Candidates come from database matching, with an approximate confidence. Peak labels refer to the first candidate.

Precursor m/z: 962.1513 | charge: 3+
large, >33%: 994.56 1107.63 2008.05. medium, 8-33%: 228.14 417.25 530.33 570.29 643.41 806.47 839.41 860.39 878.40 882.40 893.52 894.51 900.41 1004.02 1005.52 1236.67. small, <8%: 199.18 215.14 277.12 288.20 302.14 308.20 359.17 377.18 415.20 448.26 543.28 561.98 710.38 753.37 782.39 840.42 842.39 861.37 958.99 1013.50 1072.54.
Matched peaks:
internal IT: 215.14
y2: 288.20
b4-H2O: 359.17
b4: 377.18
y3: 417.25
y4: 530.33
internal PPLFD: 570.29
y5: 643.41
y13-H2O^2: 710.38
y6: 806.47
b8-H2O: 860.39
b8: 878.40
y7: 893.52
y8: 994.56
y18^2: 1004.02
y9: 1107.63
y10: 1236.67
Call: FGATVSWEPPLFDGGSEITSYIIELR [90%]
Mods: none
Molecular formula: C134H198N30O41
Calculated mass: 2883.4331 Da
Mass error: -0.3 ppm
Matched intensity: 65%
Bond coverage: 11 of 25
Protein match: Titin isoform X1 (ttn.2, A0AC58GHF7)
Species: Danio rerio
Order not fixed by the main ion series: F1-T4, V5-E8, P9-S16, L25-R26

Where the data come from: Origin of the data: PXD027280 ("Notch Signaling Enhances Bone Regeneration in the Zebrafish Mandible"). Sample organism: Danio rerio. Protein cleavage by trypsin. Instrument used: Q Exactive HF. Peaks come from MaxQuant's processed lists, in which most multiply charged fragments are given as 1+.